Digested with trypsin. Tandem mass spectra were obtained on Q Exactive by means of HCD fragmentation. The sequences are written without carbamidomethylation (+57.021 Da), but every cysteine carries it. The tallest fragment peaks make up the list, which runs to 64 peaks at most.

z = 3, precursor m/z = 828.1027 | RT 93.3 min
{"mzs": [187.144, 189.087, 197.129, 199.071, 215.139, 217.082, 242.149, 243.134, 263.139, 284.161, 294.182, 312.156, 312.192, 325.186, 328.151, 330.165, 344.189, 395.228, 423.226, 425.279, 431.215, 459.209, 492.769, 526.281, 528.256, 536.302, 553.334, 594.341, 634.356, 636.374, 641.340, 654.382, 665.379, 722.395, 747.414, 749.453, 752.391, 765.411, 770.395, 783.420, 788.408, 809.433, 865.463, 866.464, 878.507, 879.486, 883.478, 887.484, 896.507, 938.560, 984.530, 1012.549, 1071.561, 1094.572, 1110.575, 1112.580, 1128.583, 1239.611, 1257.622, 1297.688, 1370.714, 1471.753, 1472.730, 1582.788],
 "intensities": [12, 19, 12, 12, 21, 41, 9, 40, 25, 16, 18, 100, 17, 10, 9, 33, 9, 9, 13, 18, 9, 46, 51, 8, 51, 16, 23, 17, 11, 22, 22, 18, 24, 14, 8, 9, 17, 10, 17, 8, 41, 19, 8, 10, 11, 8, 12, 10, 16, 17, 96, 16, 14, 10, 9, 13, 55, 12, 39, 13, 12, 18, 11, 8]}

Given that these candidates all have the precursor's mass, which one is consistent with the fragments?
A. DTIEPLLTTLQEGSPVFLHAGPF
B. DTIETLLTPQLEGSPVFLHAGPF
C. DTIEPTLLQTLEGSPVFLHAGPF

C
The b and y ions that match come to 16 for A, 17 for B and 20 for C.

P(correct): 99%
Marked peaks: {"int(TI-CO)": 187.144, "a2": 189.087, "int(PV)": 197.129, "b2-H2O": 199.071, "int(TI)": 215.139, "b2": 217.082, "int(LQ)": 242.149, "int(IE)": 243.134, "y2": 263.139, "int(SPV)": 284.161, "int(PTL-H2O)": 294.182, "b3-H2O": 312.156, "int(PTL)": 312.192, "int(EPT)": 328.151, "b3": 330.165, "int(PTLL)": 425.279, "a4": 431.215, "b4": 459.209, "y9++": 492.769, "y5": 528.256, "int(PTLLQ)": 553.334, "int(PVFLH)": 594.341, "y6": 641.340, "int(PTLLQT)": 654.382, "int(PVFLHA)": 665.379, "b7": 770.395, "y7": 788.408, "b8-H2O": 865.463, "b8": 883.478, "y8": 887.484, "y9": 984.530, "y19++": 1012.549, "y10": 1071.561, "b10-H2O": 1094.572, "b21++": 1110.575, "b10": 1112.580, "y11": 1128.583, "y12-H2O": 1239.611, "y12": 1257.622, "y13": 1370.714, "y14": 1471.753, "y15-NH3": 1582.788}